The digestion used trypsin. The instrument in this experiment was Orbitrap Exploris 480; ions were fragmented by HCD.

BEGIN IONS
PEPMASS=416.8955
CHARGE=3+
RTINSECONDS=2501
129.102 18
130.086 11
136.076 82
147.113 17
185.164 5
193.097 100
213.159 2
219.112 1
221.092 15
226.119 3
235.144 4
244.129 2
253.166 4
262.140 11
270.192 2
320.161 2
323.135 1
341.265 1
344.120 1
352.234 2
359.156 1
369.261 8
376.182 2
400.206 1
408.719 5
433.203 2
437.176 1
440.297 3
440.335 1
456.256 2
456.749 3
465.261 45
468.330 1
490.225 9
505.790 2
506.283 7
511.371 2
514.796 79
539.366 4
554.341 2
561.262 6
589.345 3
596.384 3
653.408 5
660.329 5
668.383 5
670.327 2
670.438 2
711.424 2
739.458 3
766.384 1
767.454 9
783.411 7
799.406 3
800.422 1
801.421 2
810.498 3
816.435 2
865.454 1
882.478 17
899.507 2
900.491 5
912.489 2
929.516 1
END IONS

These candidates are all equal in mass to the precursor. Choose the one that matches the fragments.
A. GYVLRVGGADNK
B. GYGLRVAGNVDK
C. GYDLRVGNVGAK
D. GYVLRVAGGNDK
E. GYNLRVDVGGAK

The answer is D, GYVLRVAGGNDK.

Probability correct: 0.99
What each peak is: 129.102: y1-H2O; 130.086: y1-NH3; 136.076: imm Y; 147.113: y1; 185.164: VL-CO internal; 193.097: a2; 213.159: VL internal; 221.092: b2; 244.129: y2-H2O; 262.140: y2; 270.192: LR internal; 320.161: b3; 344.120: GGND internal; 359.156: y3-NH3; 369.261: VLR internal; 376.182: y3; 400.206: y8-NH3++; 408.719: y8++; 433.203: y4; 440.297: LRVA internal; 456.256: y9-H2O++; 456.749: y9-NH3++; 465.261: y9++; 468.330: VLRV internal; 490.225: y5; 505.790: y10-H2O++; 506.283: y10-NH3++; 514.796: y10++; 561.262: y6; 589.345: b5; 660.329: y7; 799.406: y8-NH3; 816.435: y8; 912.489: y9-NH3; 929.516: y9